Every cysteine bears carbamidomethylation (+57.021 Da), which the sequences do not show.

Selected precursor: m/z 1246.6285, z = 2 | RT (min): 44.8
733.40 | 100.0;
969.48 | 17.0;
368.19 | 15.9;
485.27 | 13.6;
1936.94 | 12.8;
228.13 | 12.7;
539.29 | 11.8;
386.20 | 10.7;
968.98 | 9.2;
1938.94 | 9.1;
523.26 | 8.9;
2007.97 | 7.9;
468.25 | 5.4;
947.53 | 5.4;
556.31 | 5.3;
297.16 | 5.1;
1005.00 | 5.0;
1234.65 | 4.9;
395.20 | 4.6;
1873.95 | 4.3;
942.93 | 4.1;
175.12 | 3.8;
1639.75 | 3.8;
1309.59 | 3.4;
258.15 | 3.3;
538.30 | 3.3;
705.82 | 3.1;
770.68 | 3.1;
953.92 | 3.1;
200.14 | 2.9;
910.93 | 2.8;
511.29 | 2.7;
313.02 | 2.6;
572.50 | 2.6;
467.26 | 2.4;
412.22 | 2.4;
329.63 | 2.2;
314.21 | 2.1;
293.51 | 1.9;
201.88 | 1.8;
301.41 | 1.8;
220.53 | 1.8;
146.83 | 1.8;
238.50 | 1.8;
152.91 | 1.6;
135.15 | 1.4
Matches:
- NLSAVAPSINSGM[Oxidation]GTETIPIQGYR (confidence 90%)
Chemical formula: C106H174N30O37S | Calculated mass: 2491.2377 Da | Matched intensity: 81% | Bond coverage: 11 of 23 | Source protein: Cyclin-dependent kinase-like 2 (CDKL2, Q92772) | Location: 418-441 | Species: Homo sapiens | Order not fixed by the main ion series: N1-L2, S3-A4, P7-I9, N10-M13, G14-E16, T17-I18, P19-I20, G22-Y23
Fragment ions:
733.40 | 100.0 "y6";
969.48 | 17.0 "y18++ 13C";
368.19 | 15.9 "b4-H2O";
485.27 | 13.6 "b5";
1936.94 | 12.8 "y18";
228.13 | 12.7 "b2";
539.29 | 11.8 "b6-NH3";
386.20 | 10.7 "b4";
968.98 | 9.2 "y18++";
1938.94 | 9.1 "?";
523.26 | 8.9 "y4";
2007.97 | 7.9 "y19";
468.25 | 5.4 "b5-NH3";
947.53 | 5.4 "y8";
556.31 | 5.3 "b6";
297.16 | 5.1 "b3-H2O";
1005.00 | 5.0 "?";
1234.65 | 4.9 "y11";
395.20 | 4.6 "y3";
1873.95 | 4.3 "?";
942.93 | 4.1 "?";
175.12 | 3.8 "y1";
1639.75 | 3.8 "y15";
1309.59 | 3.4 "?";
258.15 | 3.3 "internal SAV";
538.30 | 3.3 "b6-H2O";
705.82 | 3.1 "?";
770.68 | 3.1 "?";
953.92 | 3.1 "?";
200.14 | 2.9 "a2";
910.93 | 2.8 "?";
511.29 | 2.7 "?";
313.02 | 2.6 "?";
572.50 | 2.6 "?";
467.26 | 2.4 "b5-H2O";
412.22 | 2.4 "internal PSIN";
329.63 | 2.2 "?";
314.21 | 2.1 "?";
293.51 | 1.9 "?";
201.88 | 1.8 "?";
301.41 | 1.8 "?";
220.53 | 1.8 "?";
146.83 | 1.8 "?";
238.50 | 1.8 "?";
152.91 | 1.6 "?";
135.15 | 1.4 "?"

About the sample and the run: The sample was taken from Homo sapiens. Frag. method: HCD.